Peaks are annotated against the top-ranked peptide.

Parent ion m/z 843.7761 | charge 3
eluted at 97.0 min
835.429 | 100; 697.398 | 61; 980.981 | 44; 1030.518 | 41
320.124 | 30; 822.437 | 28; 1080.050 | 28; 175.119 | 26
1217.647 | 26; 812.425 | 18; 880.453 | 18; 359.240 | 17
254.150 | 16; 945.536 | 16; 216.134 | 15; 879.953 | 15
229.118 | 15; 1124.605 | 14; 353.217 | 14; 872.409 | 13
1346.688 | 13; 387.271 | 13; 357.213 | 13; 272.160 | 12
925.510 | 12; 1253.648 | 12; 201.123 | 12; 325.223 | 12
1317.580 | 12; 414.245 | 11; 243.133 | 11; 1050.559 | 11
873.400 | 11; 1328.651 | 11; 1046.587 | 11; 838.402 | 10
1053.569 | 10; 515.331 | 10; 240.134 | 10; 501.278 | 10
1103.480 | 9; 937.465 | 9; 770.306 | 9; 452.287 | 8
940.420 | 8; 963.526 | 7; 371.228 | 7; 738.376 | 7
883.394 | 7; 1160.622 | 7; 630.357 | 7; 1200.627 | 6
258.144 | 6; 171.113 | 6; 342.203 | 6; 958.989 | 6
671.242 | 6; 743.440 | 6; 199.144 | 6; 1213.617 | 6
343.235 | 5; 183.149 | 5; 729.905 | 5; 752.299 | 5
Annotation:
171.113  b2
175.119  y1
240.134  internal GTV-H2O
254.150  b3-H2O
258.144  internal GTV
272.160  b3
343.235  a4
353.217  b4-H2O
357.213  internal GTVV
371.228  b4
387.271  y3
452.287  b5-H2O
822.437  y15^2
879.953  y16^2
880.453  y16^2 13C
937.465  y17^2
980.981  y18^2
1030.518  y19^2
1080.050  y20^2
Best hit: IGTVVVSDDGETAQGILSERDIVR - 0.90
Mods: none
Calculated mass: 2528.3082 Da
Error: -0.7 ppm
Protein match: CBS domain protein (SPO2201, Q5LRC8)
Species: Ruegeria pomeroyi
Observed mass: 2528.306 Da
Order taken from the database: I1-G2, G10-D21, I22-V23
Likely interfering peptide: EMTDHGVLGYVDYSKPYTDAIR, 3+, precursor 844.07. Ions: y3 359.240, b6 671.242, y6 738.376, y7 835.429, b8 883.394, b9 940.420, y8 963.526, y9 1050.559, b10 1103.480, y10 1213.617, b12 1317.580, y11 1328.651

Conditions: The study's record names Alteromonas macleodii and Ruegeria pomeroyi DSS-3. Sample details: strain: DSS-3; material: cells; medium: acetate. The proteins had been digested by trypsin. Measurements were performed with Orbitrap Fusion as the instrument.